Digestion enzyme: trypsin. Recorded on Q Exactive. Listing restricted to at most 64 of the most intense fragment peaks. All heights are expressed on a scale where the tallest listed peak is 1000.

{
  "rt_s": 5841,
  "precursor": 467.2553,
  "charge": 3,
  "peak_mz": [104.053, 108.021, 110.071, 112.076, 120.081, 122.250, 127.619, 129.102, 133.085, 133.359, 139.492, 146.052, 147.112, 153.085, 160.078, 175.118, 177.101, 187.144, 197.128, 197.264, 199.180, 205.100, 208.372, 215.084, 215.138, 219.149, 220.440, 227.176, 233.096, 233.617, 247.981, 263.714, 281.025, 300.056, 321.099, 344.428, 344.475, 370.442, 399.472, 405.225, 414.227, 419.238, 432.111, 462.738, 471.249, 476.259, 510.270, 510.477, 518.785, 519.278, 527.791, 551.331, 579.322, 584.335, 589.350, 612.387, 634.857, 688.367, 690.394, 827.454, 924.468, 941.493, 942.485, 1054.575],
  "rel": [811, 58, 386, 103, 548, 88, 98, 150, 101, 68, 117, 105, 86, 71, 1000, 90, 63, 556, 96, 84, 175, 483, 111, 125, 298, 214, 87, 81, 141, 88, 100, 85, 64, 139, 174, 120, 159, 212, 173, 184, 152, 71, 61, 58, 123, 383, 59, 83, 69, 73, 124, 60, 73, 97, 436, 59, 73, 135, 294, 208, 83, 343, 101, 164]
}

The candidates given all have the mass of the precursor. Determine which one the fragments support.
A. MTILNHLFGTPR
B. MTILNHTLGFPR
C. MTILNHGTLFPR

Option: B; peptide: MTILNHTLGFPR. For the b and y ions, the match counts are 11 for A, 14 for B and 12 for C.

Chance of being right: 0.99
Marked peaks:
* 175.12 = y(1)
* 419.24 = y(3)
* 476.26 = y(4)
* 589.35 = y(5)
* 690.39 = y(6)
* 827.45 = y(7)
* 414.23 = y(7)++
* 941.49 = y(8)
* 471.25 = y(8)++
* 1054.58 = y(9)
* 527.79 = y(9)++
* 584.34 = y(10)++
* 634.86 = y(11)++
* 233.10 = b(2)
* 405.23 = y(7)-H2O++
* 924.47 = y(8)-NH3
* 462.74 = y(8)-NH3++
* 518.79 = y(9)-H2O++
* 519.28 = y(9)-NH3++
* 215.08 = b(2)-H2O
* 205.10 = a(2)
* 187.14 = int(TI-CO)
* 197.13 = int(TI-H2O)
* 199.18 = int(IL-CO)
* 215.14 = int(TI)
* 227.18 = int(IL)
* 104.05 = imm(M)
* 110.07 = imm(H)
* 120.08 = imm(F)